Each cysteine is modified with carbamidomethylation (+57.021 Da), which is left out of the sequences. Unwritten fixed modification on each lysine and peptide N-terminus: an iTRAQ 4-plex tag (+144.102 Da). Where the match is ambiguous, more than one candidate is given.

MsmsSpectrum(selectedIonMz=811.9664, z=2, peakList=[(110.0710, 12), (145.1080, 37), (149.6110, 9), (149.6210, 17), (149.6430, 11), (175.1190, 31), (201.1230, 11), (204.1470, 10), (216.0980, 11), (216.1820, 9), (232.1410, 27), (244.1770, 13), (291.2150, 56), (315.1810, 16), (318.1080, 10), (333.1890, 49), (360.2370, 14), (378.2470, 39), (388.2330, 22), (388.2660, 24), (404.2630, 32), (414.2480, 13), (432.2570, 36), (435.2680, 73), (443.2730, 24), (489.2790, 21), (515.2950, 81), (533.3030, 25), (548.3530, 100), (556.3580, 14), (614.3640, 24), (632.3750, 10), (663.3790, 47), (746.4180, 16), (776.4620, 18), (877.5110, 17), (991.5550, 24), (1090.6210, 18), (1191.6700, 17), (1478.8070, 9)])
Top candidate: STVTVNTIDLGSK
P(correct): 0.99
Modified residues: only the fixed ones
Molecular formula: C64[13C]6H123N17[15N]2O24
Calculated monoisotopic mass: 1621.9130 Da
Mass error: +3.2 ppm
Intensity explained: 78%
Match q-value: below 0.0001
Protein's organism: Mus musculus
Order not fixed by the main ion series: none
Fragment assignments:
mz,ion
145.1080,tag ion
201.1230,internal TV
204.1470,a1
216.0980,internal NT
232.1410,b1
291.2150,y1
315.1810,b2-H2O
333.1890,b2
360.2370,y2-H2O
378.2470,y2
404.2630,a3
414.2480,b3-H2O
432.2570,b3
435.2680,y3
515.2950,b4-H2O
533.3030,b4
548.3530,y4
614.3640,b5-H2O
632.3750,b5
663.3790,y5
746.4180,b6
776.4620,y6
877.5110,y7
991.5550,y8
1090.6210,y9
1191.6700,y10

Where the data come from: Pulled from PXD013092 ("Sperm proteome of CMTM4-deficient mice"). Sample organism: Mus musculus. Experimental condition: material: sperm; itraq mix: Cmtm4 knockout and wild type. Proteolysis was carried out with trypsin. Instrument | Q Exactive.